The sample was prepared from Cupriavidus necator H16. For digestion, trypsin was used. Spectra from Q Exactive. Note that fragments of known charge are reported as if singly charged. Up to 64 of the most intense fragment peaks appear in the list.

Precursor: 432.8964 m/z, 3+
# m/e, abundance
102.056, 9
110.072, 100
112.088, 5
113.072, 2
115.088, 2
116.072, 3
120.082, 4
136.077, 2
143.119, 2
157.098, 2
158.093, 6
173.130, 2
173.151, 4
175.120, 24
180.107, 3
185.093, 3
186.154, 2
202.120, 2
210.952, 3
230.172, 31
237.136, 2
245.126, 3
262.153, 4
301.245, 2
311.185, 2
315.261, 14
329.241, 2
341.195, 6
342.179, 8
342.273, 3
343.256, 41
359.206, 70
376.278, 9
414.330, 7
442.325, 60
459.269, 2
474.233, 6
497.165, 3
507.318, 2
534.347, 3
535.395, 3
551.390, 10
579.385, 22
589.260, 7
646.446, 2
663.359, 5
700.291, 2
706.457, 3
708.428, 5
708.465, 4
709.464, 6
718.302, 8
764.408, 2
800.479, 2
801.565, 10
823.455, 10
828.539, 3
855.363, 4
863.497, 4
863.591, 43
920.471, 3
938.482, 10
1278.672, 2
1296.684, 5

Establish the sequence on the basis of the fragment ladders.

The precursor at m/z 432.8964, charge 3+, has a neutral mass of 1295.667 Da.

The y ions, taken from the C-terminus, build up from water plus a proton (19.018):
y1 175.120: +156.102 = R
y2 262.153: +87.033 = S
y3 359.206: +97.053 = P
y4 474.233: +115.027 = D
y5 589.260: +115.027 = D
y6 718.302: +129.042 = E
y7 855.363: +137.061 = H
Gap from the last y ion to MH+: 441.31 = a gap (could be L/I + V, after taking off the terminal +229.16, in either order)

b ladder, read from the N-terminal end, beginning with a proton (1.007):
b1 343.256: +342.249 = L/I with the terminal +229.16
b2 442.325: +99.069 = V
b3 579.385: +137.060 = H
b4 708.428: +129.043 = E
b5 823.455: +115.027 = D
b6 938.482: +115.027 = D
Difference between MH+ less water and the last b ion: 340.18 = a gap, not read here

(tmt)-IVHEDDPSR, calculated mass 1295.667 Da, is the peptide that was matched. These steps cannot tell L from I.

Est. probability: 0.99
Peak labels: 102.056 immonium E, 110.072 immonium H, 112.088 immonium R-NH3, 157.098 int. PS-CO, 158.093 y1-NH3, 175.120 y1, 180.107 y3²⁺, 185.093 int. PS, 230.172 whole tag, 237.136 int. VH, 245.126 y2-NH3, 262.153 y2, 315.261 a1, 341.195 y3-H2O, 342.179 y3-NH3, 343.256 b1, 359.206 y3, 414.330 a2, 442.325 b2, 474.233 y4, 497.165 int. HEDD, 551.390 a3, 579.385 b3, 589.260 y5, 700.291 y6-H2O, 708.428 b4, 718.302 y6, 823.455 b5, 855.363 y7, 920.471 b6-H2O, 938.482 b6, 1296.684 prec